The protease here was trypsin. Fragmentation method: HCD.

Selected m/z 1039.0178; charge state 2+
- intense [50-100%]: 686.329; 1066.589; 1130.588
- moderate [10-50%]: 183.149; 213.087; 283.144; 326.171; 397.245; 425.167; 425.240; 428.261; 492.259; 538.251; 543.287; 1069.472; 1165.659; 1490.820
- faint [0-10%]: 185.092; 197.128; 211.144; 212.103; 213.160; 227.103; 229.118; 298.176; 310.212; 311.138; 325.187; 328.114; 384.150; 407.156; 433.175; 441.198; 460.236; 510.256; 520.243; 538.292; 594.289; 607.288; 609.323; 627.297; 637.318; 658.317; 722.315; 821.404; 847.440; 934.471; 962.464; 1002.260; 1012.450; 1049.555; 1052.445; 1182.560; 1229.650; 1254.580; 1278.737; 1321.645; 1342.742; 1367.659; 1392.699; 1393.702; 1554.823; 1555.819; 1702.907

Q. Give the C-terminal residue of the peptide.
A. That is arginine (R).

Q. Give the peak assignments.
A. y4 (492.259) | y5 (607.288) | y6 (722.315) | y8 (934.471) | y10 (1130.588) | y11 (1229.650) | y12 (1342.742) | y14 (1554.823) | b2 (311.138) | y4-CH4SO (428.261) | y5-CH4SO (543.287) | y6-CH4SO (658.317) | y10-CH4SO (1066.589) | y11-CH4SO (1165.659) | y12-CH4SO (1278.737) | y14-CH4SO (1490.820) | y16-CH4SO (1702.907) | a2 (283.144) | y14 M+1 (1555.819)

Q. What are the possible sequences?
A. YFPDPDLVPVLVDDGM(ox)IR (prob. 0.99)
Another precursor seems to contribute: GDIM(ox)LIDDHINLLGANPLIGPNDPEMGPR/3 at m/z 1038.52, with b4 (433.175) | y4 (460.236) | y6 (686.329) | y9 (1012.450) | y10 (1069.472) | y11 (1182.560) | y13 (1392.699)